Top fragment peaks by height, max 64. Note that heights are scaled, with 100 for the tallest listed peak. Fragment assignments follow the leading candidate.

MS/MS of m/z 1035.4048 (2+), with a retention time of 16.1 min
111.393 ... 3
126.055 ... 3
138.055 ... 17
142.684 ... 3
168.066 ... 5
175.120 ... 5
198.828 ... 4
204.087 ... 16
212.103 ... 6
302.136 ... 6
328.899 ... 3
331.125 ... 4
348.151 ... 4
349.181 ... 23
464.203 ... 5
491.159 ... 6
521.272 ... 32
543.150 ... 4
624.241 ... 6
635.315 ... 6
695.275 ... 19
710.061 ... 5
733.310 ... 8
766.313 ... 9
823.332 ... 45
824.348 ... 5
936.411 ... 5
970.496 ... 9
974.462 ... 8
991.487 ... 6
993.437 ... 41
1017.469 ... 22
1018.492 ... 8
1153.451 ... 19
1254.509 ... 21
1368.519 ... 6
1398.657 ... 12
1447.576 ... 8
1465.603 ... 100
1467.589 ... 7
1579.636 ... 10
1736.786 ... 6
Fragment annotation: y1 at 175.120, y3 at 349.181, y4 at 464.203, y5 at 624.241, y6 at 695.275, y7 at 766.313, y8 at 823.332, y9 at 936.411, y10 at 993.437, y11 at 1153.451, y12 at 1254.509, y14 at 1465.603, y14^2 at 733.310, y15 at 1579.636, b3 at 331.125, b4 at 491.159, NP internal at 212.103
Match: SDQC(cam)NPNTC(cam)GLGAAC(cam)DSSR (prob. 99%)
Mods: carbamidomethylation on C4, carbamidomethylation on C9 and carbamidomethylation on C15
Elemental formula: C76H124N28O34S3
Theoretical neutral mass: 2068.7997 Da
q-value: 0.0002
Source protein: Uncharacterized protein LOC551170 isoform X1 (LOC551170, A0A7M7KZT6)
Protein positions: 5441-5459
Observed mass: 2068.795 Da
Stretches of unproven order: S1-Q3, P6-N7

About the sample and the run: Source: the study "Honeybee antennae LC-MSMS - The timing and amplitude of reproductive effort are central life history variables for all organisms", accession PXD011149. The sample under study is from Apis mellifera. Nurse bee antennae homogenized in liquid nitrogen, urea/thiourea/CHAPS lysis, trypsin digestion, high pH reversed-phase fractionation into 7 fractions; nano-LC-MS/MS on Q Exactive HF with EASY-nLC 1200; label-free quantification in PEAKS. The enzyme used for digestion was trypsin.